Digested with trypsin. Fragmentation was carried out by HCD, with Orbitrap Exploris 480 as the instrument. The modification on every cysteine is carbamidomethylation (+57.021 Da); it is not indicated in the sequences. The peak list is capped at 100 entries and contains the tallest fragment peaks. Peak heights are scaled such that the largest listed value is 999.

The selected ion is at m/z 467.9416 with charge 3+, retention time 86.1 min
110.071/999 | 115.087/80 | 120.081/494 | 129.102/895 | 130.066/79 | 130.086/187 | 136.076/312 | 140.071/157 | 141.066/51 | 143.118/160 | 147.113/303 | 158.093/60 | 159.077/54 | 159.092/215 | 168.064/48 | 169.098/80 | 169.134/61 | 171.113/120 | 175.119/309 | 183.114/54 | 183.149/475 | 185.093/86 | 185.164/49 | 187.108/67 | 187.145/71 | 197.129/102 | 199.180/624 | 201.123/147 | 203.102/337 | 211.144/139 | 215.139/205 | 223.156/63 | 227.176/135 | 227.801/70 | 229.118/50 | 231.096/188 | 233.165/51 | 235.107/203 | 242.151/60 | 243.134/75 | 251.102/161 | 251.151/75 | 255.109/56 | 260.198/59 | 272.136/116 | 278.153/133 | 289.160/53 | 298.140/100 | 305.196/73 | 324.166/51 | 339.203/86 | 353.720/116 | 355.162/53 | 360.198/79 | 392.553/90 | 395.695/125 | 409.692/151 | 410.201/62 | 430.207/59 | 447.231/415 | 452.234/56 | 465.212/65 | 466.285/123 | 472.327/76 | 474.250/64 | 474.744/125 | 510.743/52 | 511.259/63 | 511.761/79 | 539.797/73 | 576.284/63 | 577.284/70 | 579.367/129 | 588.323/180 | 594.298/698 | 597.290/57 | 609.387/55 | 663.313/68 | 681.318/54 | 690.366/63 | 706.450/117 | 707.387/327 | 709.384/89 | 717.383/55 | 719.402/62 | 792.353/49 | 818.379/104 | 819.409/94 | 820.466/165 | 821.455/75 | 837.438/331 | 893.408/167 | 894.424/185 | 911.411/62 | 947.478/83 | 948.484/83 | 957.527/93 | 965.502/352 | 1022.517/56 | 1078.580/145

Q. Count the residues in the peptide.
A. Residue count: 11.

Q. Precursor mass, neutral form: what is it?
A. First m/z − 1.00728, then × 3: 1400.803 Da.

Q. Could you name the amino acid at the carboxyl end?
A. K = lysine.

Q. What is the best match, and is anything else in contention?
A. LLPLQEEIYRK 0.99

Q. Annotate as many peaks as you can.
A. 147.113 [y1 +K] | 466.285 [y3 +YR] | 579.367 [y4 +I] | 837.438 [y6 +EE] | 965.502 [y7 +Q] | 1078.580 [y8 +L] | 539.797 [y8^2] | 588.323 [y9^2 +P] | 392.553 [y9^3] | 227.176 [b2 +LL] | 129.102 [y1-H2O] | 130.086 [y1-NH3] | 947.478 [y7-H2O] | 948.484 [y7-NH3] | 474.250 [y7-H2O^2] | 474.744 [y7-NH3^2] | 199.180 [a2] | 339.203 [int. PLQ] | 597.290 [int. PLQEE] | 136.076 [immonium Y]
Further peaks fit a co-eluting peptide: TELEDHSVHLLFSANR, charge 4, m/z 467.74; its peaks: 175.119 [y1] | 231.096 [b2] | 289.160 [y2] | 360.198 [y3] | 447.231 [y4] | 594.298 [y5] | 707.387 [y6] | 820.466 [y7] | 911.411 [b8] | 957.527 [y8]